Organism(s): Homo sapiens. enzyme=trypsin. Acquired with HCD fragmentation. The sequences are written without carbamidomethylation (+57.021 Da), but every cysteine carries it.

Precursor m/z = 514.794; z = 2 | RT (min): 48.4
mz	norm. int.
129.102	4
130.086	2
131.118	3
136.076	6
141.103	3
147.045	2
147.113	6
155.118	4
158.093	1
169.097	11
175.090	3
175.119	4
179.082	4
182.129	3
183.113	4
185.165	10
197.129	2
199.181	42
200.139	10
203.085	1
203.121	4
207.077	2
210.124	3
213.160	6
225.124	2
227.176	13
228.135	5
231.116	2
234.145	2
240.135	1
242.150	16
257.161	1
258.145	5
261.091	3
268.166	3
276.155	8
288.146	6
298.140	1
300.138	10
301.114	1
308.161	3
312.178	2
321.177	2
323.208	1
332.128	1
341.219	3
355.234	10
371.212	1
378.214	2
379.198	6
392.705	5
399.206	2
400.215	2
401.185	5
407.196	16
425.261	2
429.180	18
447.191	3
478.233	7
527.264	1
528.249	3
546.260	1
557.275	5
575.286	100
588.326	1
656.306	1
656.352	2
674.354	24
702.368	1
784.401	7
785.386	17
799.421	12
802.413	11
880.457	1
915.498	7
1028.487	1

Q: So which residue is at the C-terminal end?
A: That is lysine (K).

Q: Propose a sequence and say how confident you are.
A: {"ILQVPAMEK": "high"}

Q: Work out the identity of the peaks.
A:
129.102: y1-H2O
130.086: y1-NH3
141.103: int(PA-CO)
147.113: y1
169.097: int(PA)
175.090: int(AM-CO)
197.129: int(VP)
199.181: a2
200.139: int(QV-CO)
203.085: int(AM)
227.176: b2
228.135: int(QV)
242.150: int(LQ)
258.145: y2-H2O
261.091: int(ME)
268.166: int(VPA)
276.155: y2
288.146: y5^2+
300.138: int(PAM)
332.128: int(AME)
341.219: int(LQV)
355.234: b3
392.705: y7-H2O^2+
399.206: int(VPAM)
407.196: y3
429.180: int(PAME)
478.233: y4
557.275: y5-H2O
575.286: y5
674.354: y6
784.401: y7-H2O
785.386: y7-NH3
802.413: y7
915.498: y8

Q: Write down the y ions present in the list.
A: y1, y2, y3, y4, y5, y6, y7 and y8.

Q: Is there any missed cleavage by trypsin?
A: There are none.

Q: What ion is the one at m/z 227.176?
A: The peak at m/z 227.176 comes from b2, that is, the first 2 residues (IL), charge 1+.

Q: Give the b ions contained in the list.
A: b2 and b3.